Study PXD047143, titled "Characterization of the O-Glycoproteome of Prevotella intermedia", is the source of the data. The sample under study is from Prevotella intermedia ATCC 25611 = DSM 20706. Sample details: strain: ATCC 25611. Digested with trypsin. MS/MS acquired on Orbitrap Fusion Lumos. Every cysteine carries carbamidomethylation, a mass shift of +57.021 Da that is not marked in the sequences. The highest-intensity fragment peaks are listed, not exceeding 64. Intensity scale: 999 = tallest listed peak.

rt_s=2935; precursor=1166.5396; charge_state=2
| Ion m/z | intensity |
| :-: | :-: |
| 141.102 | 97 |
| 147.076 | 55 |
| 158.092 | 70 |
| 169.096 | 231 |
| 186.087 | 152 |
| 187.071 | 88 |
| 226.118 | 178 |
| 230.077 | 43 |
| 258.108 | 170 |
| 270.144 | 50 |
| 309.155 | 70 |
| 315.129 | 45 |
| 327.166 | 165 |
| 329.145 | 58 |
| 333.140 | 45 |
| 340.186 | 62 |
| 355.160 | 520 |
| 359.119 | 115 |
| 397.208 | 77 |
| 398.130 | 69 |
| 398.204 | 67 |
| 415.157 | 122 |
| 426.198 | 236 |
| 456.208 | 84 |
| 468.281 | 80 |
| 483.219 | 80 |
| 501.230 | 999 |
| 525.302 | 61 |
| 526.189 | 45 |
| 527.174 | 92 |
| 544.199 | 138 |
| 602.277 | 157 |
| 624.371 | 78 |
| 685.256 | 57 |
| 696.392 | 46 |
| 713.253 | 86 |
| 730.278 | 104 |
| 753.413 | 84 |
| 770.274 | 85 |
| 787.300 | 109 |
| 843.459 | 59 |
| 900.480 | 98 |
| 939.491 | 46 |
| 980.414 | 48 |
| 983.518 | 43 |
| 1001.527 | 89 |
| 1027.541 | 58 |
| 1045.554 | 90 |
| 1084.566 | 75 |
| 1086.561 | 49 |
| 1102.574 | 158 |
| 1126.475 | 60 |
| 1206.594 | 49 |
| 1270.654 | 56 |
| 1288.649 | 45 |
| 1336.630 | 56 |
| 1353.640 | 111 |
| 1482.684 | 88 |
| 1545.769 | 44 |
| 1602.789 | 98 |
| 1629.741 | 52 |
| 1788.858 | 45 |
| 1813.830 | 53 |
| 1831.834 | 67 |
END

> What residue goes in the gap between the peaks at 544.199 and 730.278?
The spacing of 186.079 matches tryptophan (W), whose residue mass is 186.079.

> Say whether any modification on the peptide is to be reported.
No.

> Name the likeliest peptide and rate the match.
NANDEWGPLEKVEFTTPAGEAG, very strong

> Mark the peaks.
147.076 → y2 +AG
333.140 → y4 +GE
501.230 → y6 +PA
602.277 → y7 +T
1206.594 → y12
1545.769 → y15 +PLE
1602.789 → y16 +G
1788.858 → y17 +W
186.087 → b2 +NA
415.157 → b4 +ND
544.199 → b5 +E
730.278 → b6 +W
787.300 → b7 +G
1126.475 → b10 +PLE
1353.640 → b12 +KV
1482.684 → b13 +E
1629.741 → b14 +F
1831.834 → b16 +TT
258.108 → y3-H2O
315.129 → y4-H2O
483.219 → y6-H2O
398.130 → b4-NH3
526.189 → b5-H2O
527.174 → b5-NH3
713.253 → b6-NH3
770.274 → b7-NH3
980.414 → b9-NH3
1813.830 → b16-H2O
158.092 → a2
141.102 → internal-PA-CO
169.096 → internal-PA
187.071 → internal-GE
226.118 → internal-PAG
230.077 → internal-ND
270.144 → internal-TPA
327.166 → internal-TPAG
329.145 → internal-AGEA
340.186 → internal-PLE
355.160 → internal-PAGE
359.119 → internal-NDE
397.208 → internal-GPLE
426.198 → internal-PAGEA
468.281 → internal-PLEK
696.392 → internal-PLEKVE

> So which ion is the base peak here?
What appears at m/z 501.230 is y6, namely the last 6 residues (PAGEAG), charge 1+.

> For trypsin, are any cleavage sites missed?
missed=1; after K11.

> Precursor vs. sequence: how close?
Calculation gives m/z 1166.5400, hence an error of -0.4 ppm.

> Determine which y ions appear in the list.
y2, y4, y6, y7, y12, y15, y16 and y17.